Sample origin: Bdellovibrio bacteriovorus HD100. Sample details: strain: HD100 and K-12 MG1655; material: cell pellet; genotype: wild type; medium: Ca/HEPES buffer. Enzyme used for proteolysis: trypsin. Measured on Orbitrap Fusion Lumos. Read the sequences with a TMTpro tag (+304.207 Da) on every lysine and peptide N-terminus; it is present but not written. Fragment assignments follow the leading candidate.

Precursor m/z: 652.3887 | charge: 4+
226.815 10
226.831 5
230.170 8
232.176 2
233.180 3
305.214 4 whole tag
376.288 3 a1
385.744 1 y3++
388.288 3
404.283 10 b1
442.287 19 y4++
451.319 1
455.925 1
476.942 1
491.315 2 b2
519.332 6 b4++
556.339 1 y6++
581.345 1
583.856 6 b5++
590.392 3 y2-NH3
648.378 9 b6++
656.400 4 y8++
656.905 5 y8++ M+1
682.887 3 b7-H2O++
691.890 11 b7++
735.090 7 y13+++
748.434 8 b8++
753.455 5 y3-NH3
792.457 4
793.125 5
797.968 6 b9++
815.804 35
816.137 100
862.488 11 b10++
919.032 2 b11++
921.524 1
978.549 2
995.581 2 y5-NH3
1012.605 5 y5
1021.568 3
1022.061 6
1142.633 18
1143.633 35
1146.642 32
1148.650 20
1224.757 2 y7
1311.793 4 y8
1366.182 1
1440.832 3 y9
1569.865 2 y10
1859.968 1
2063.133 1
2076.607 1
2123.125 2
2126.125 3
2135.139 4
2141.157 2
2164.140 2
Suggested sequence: VSNKEESLVEIYKR - very strong
Modified residues: only the fixed ones; Formula: C98[13C]21H199N23[15N]6O34; Monoisotopic mass: 2605.5261 Da; Precursor error: -0.2 ppm; Explained intensity: 31%; Bond coverage: 10 of 13; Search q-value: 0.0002; Protein: DNA-directed RNA polymerase subunit beta (rpoB, Q6MJ09); Residues: 376-389; Species: Bdellovibrio bacteriovorus; Residues the ladder does not order: N3-K4, Y12-R14